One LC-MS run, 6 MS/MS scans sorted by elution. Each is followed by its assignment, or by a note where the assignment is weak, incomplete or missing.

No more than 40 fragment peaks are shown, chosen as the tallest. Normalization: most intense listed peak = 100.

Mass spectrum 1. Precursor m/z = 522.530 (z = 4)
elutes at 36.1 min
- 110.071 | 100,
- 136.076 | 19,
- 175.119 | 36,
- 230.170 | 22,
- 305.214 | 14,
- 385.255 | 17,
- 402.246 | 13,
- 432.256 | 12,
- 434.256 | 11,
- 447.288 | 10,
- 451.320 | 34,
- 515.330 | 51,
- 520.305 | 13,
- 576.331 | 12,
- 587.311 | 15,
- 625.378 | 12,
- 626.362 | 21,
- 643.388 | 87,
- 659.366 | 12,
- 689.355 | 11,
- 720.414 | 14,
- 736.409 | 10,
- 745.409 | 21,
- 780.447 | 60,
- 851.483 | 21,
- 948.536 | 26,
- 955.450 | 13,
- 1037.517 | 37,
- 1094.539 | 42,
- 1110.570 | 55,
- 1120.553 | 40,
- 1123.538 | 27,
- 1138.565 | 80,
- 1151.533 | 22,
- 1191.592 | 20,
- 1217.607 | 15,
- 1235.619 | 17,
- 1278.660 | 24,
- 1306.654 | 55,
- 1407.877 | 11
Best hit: (+304.21)-SREESSGTPAHQLNLR selected as M+1
Probability correct: 0.99
Molecular formula: C80[13C]7H145N27[15N]2O30
Theoretical neutral mass: 2085.0888 Da
Source protein: Fermitin family homolog 2 (Fermt2, Q8CIB5)
Position in protein: 409-424
Stretches of unproven order: S1-G7, N14-L15
Interpreted peaks:
110.071 imm. H
175.119 y1
305.214 whole tag
402.246 y3
515.330 y4
626.362 y5-17
643.388 y5
780.447 y6
851.483 y7
948.536 y8
1037.517 b7
1110.570 a8
1120.553 b8-18
1138.565 b8
1217.607 b9-18
1235.619 b9
1278.660 a10
1306.654 b10

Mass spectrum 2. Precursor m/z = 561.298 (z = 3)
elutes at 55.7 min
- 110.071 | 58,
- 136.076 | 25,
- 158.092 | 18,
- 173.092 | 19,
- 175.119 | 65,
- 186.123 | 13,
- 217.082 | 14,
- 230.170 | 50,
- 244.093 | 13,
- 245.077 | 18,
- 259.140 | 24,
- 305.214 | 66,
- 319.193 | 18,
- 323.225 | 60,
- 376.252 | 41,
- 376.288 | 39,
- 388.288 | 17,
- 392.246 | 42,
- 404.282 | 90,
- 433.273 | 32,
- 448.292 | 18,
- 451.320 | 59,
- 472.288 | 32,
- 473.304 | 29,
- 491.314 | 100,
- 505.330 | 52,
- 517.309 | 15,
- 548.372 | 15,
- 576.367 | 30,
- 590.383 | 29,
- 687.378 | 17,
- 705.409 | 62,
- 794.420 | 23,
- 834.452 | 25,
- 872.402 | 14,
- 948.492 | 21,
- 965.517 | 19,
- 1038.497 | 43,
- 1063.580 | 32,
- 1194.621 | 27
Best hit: (+304.21)-SLSSDEATNPISR selected as M+1
Probability correct: 0.99
Molecular formula: C63[13C]7H118N18[15N]2O27
Theoretical neutral mass: 1679.8651 Da
Source protein: FMR1-interacting protein NUFIP2 (Nufip2, Q5F2E7)
Position in protein: 111-123
Stretches of unproven order: S3-D5, E6-A7, T8-N9, P10-S12
Interpreted peaks:
158.092 y1-17
175.119 y1
305.214 whole tag
392.246 b1
472.288 y4
505.330 b2
687.378 y6
794.420 b5

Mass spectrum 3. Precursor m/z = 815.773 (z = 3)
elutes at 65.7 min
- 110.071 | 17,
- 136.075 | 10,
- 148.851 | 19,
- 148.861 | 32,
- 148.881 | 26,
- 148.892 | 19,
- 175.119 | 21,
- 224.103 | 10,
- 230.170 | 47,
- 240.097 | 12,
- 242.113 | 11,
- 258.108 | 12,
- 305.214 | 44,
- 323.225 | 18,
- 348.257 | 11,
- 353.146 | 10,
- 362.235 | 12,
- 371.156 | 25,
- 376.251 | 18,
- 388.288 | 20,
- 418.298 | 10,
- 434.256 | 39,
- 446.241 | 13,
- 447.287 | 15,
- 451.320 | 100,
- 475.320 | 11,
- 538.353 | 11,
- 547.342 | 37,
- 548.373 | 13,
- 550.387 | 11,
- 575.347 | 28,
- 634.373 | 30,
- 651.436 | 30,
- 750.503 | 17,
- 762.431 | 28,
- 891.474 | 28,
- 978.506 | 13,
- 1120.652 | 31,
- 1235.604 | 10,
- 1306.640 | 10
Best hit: (+304.21)-ELSQESSSTAPGSEVTVK(+304.21) selected as M+1
Probability correct: 0.99
Molecular formula: C91[13C]14H176N22[15N]4O39
Theoretical neutral mass: 2443.2939 Da
Source protein: Nuclear receptor coactivator 2 (Ncoa2, Q61026)
Position in protein: 714-731
Stretches of unproven order: S7-A10, P11-E14
Interpreted peaks:
224.103 int PGS-18
240.097 int QE-18
242.113 int PGS
258.108 int QE
305.214 whole tag
371.156 int PGSE
434.256 b1
451.320 y1
547.342 b2
550.387 y2
634.373 b3
651.436 y3
750.503 y4
762.431 b4
891.474 b5
978.506 b6
1120.652 y8
1235.604 b9-18
1306.640 b10-18

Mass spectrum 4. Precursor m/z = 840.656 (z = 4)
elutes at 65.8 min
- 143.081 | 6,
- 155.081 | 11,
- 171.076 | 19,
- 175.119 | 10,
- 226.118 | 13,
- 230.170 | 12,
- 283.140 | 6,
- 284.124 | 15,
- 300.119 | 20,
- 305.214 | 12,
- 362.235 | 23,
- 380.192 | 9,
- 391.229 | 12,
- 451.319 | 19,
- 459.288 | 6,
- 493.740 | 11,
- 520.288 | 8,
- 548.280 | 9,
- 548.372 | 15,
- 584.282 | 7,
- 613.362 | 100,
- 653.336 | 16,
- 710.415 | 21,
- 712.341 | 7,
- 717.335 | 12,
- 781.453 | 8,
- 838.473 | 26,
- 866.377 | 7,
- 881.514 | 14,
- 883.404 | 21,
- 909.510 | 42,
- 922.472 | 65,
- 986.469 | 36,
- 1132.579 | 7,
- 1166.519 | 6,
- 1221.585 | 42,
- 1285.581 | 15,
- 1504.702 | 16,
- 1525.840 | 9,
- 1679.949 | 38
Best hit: (+304.21)-GPPGPAGAPGPQGFQGNPGEP(+15.99)GEP(+15.99)GVSGPM(+15.99)GPR
Probability correct: 0.30
Interpreted peaks:
143.081 int P(+15.99)G-28
155.081 int PG
171.076 int P(+15.99)G
175.119 y1
226.118 int PQ
283.140 int GPQ
284.124 int PGE
300.119 int GEP(+15.99)
305.214 whole tag
362.235 b1
380.192 int PGPQ
459.288 b2
493.740 y10^2
584.282 int PGPQGF
613.362 b4
653.336 y7-64
710.415 b5
717.335 y7
781.453 b6
838.473 b7
881.514 a8
909.510 b8
922.472 y10-64
986.469 y10
1221.585 y13-64
1285.581 y13
1504.702 y16-64

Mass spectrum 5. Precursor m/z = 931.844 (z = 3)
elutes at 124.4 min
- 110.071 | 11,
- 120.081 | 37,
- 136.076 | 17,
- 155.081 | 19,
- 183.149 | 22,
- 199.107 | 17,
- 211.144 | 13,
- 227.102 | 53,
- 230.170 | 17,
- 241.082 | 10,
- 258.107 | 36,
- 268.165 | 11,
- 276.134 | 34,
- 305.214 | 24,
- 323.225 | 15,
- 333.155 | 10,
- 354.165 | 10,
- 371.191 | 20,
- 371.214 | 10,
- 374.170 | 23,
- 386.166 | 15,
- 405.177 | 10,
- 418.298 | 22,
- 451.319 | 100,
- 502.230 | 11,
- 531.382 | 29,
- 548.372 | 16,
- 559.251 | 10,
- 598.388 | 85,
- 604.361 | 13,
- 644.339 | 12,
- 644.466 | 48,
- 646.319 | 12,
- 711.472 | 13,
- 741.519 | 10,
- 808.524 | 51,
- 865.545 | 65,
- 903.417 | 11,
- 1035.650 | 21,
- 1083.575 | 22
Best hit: QEIFQEQLAAVPEFQGLGPLFK(+304.21)
Probability correct: 0.90
Molecular formula: C125[13C]7H202N28[15N]2O36
Theoretical neutral mass: 2792.5074 Da
Source protein: Coatomer subunit gamma-1 (Copg1, Q9QZE5)
Position in protein: 610-631
Stretches of unproven order: Q1-E2, F4-Q5, E6-Q7, L8-Q15, G16-L17
Interpreted peaks:
120.081 imm. F
155.081 int GP
183.149 int PL-28
199.107 int PE-28
211.144 int PL
227.102 int PE
241.082 b2-17
258.107 b2
268.165 int AVP
276.134 int FQ
305.214 whole tag
333.155 int FQG
354.165 b3-17
371.191 b3
374.170 int PEF
386.166 int QEQ
405.177 int FQE
451.319 y1
502.230 int PEFQ
559.251 int PEFQG
598.388 y2
646.319 b5
711.472 y3
808.524 y4
865.545 y5
903.417 b7
1035.650 y7

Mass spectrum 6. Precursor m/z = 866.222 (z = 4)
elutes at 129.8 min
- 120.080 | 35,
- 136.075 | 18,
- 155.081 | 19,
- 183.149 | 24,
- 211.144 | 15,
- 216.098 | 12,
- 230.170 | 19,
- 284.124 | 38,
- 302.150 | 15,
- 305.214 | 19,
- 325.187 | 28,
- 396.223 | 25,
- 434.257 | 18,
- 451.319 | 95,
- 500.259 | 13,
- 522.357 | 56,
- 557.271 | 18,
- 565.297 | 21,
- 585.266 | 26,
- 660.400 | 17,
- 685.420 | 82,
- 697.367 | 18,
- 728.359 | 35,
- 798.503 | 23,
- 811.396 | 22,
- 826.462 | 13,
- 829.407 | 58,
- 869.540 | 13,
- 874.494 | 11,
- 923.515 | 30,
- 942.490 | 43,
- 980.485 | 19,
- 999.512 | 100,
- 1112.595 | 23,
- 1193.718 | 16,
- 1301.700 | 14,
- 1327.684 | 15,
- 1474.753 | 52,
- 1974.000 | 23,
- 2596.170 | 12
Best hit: (+304.21)-EMYTLGITNFPIPGEPGFPLNAIYAK(+304.21)
Probability correct: 0.99
Molecular formula: C151[13C]14H251N31[15N]4O43S
Theoretical neutral mass: 3460.8602 Da
Source protein: Actin-related protein 2/3 complex subunit 3 (Arpc3, Q9JM76)
Position in protein: 94-119
Stretches of unproven order: T8-N9, P11-F18, P19-N21
Interpreted peaks:
120.080 imm. F
136.075 imm. Y
155.081 int PG
183.149 int PI-28
211.144 int PI
216.098 int TN
284.124 int PGE
302.150 int PGF
305.214 whole tag
325.187 int PLN
396.223 int PLNA
434.257 b1
451.319 y1
522.357 y2
565.297 b2
585.266 int PGEPGF
685.420 y3
728.359 b3
798.503 y4
811.396 b4-18
829.407 b4
869.540 y5
942.490 b5
999.512 b6
1112.595 b7
1193.718 y8
1327.684 b9
1474.753 b10

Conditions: The biological material was derived from Mus musculus. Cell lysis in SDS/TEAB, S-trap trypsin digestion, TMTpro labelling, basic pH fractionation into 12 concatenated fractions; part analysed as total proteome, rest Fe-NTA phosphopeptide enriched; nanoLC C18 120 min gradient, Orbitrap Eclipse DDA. Experimental condition: material: chondrocytes; extract: total protein (unenriched); fraction: 06. The sample was digested using trypsin.